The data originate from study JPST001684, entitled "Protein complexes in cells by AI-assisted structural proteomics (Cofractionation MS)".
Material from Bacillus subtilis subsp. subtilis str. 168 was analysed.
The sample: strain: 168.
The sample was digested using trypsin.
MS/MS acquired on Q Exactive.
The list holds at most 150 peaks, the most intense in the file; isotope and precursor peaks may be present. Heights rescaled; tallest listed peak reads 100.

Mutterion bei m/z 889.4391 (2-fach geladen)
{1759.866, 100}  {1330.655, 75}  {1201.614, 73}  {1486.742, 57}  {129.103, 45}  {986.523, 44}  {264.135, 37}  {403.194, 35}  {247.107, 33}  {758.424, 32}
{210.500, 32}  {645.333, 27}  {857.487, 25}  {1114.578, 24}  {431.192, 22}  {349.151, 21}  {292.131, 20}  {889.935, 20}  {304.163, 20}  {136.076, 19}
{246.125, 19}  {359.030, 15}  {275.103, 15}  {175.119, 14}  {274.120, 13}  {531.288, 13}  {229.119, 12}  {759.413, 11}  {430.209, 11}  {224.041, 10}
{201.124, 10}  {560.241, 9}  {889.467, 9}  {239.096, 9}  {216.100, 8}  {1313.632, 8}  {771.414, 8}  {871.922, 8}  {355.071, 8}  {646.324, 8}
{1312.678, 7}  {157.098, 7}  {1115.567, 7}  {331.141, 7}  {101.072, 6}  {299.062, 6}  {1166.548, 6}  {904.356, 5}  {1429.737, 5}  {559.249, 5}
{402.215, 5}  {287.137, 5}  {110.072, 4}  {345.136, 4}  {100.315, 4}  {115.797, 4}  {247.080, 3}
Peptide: not identified
Measured neutral mass: 1776.864 Da